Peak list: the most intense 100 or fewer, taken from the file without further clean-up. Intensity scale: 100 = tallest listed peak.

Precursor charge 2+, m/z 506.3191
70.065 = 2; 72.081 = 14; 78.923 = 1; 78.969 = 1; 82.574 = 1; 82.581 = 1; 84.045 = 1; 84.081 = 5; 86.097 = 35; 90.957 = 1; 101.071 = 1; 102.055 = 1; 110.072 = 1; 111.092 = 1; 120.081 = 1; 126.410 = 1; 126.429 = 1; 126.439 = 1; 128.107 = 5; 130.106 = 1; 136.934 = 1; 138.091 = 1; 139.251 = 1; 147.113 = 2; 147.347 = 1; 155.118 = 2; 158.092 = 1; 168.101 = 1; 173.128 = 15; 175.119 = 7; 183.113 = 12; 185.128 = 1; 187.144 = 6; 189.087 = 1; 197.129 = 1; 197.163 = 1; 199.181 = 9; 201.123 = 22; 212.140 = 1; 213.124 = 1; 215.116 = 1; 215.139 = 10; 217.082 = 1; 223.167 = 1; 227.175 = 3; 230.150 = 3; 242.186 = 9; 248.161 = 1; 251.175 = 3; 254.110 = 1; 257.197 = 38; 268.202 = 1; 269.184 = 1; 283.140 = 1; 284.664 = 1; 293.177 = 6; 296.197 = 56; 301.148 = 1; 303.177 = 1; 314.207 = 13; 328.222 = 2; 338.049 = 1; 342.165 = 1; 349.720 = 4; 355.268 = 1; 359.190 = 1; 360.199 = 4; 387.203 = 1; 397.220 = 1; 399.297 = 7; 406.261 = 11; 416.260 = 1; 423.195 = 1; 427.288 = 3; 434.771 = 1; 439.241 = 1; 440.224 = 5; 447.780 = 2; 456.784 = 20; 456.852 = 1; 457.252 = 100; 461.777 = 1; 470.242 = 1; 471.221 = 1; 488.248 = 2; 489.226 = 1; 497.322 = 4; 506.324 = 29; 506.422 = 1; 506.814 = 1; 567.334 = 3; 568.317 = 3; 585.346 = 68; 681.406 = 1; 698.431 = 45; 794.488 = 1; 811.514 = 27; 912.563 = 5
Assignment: VTLIKPGQR
ID confidence: secure
Calculated mass: 1010.6237 Da
From protein: alcohol dehydrogenase (NADP(+)) (SMACR_06674, A0A8S8ZW85)
Protein's organism: Sordaria macrospora
Neutral mass: 1010.624 Da
Peaks accounted for:
P immonium: 70.065
V immonium: 72.081
Q-NH3 immonium: 84.045
K-NH3 immonium: 84.081
L/I immonium: 86.097
Q immonium: 101.071
y(1)-NH3: 158.092
a(2): 173.128
y(1): 175.119
b(2)-H2O: 183.113
int(TL-CO): 187.144
int(TL-H2O): 197.129
int(LI-CO): 199.181
b(2): 201.123
int(TL): 215.139
int(LI): 227.175
int(IK): 242.186
int(PGQ): 283.140
y(5)-NH3 2+: 284.664
y(5) 2+: 293.177
b(3)-H2O: 296.197
y(2): 303.177
b(3): 314.207
int(TLI): 328.222
y(6) 2+: 349.720
int(LIK): 355.268
y(3): 360.199
a(4): 399.297
y(7) 2+: 406.261
b(4): 427.288
y(4)-H2O: 439.241
y(4)-NH3: 440.224
y(8)-H2O 2+: 447.780
y(8) 2+: 456.784
y(4): 457.252
y(5)-NH3: 568.317
y(5): 585.346
y(6)-NH3: 681.406
y(6): 698.431
y(7)-NH3: 794.488
y(7): 811.514
y(8): 912.563

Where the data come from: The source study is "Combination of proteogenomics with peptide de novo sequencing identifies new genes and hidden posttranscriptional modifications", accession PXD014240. Source organism: Sordaria macrospora. Conditions of this sample: strain: R19027 (wild type); genotype: wild type; genome: PRJNA391581; material: mycelium; time: 7 days; medium: BMM liquid medium; method: trypsin digestion, pH 8. Peptides were generated by digestion with trypsin.